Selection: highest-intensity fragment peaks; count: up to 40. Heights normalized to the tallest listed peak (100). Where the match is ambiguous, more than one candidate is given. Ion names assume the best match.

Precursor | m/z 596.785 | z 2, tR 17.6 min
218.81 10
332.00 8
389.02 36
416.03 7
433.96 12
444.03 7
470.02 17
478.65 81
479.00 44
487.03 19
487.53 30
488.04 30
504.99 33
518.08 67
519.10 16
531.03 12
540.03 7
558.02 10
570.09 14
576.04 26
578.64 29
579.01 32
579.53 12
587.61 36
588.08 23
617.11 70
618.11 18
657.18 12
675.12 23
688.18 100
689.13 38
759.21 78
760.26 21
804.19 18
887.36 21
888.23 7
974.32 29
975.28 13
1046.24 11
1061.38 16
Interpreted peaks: 332.00 [y3 +GQK], 389.02 [y4 +G], 518.08 [y5 +E], 617.11 [y6 +V], 688.18 [y7 +A], 759.21 [y8 +A], 887.36 [y9 +Q], 444.03 [y9(2+)], 974.32 [y10 +S], 487.53 [y10(2+)], 1061.38 [y11 +S], 531.03 [y11(2+)], 218.81 [b2 +MS], 433.96 [b4 +SQ], 504.99 [b5 +A], 576.04 [b6 +A], 675.12 [b7 +V], 804.19 [b8 +E], 1046.24 [b11 +GGQ], 416.03 [b4-18], 487.03 [b5-18], 488.04 [b5-17], 558.02 [b6-18], 657.18 [b7-18], 587.61 [prec-18(2+)], 519.10 [y5 M+1], 618.11 [y6 M+1], 689.13 [y7 M+1], 760.26 [y8 M+1], 888.23 [y9 M+1], 975.28 [y10 M+1]
Interpretation: MSSQAAVEGGQK
Match confidence: 99%
PTMs: none; Calculated monoisotopic mass: 1191.5554 Da; Share of listed intensity explained: 76%; Neutral mass: 1191.555 Da

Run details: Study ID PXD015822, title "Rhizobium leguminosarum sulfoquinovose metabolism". Sampled organism(s): Rhizobium cf. leguminosarum. Conditions of this sample: material: whole cell lysate; treatment: sulfoquinovose. The protein sample was treated with trypsin for digestion. Fragment spectra were generated by CID and measured on LTQ Orbitrap Elite. Expect fragment mass errors of up to 0.5 m/z.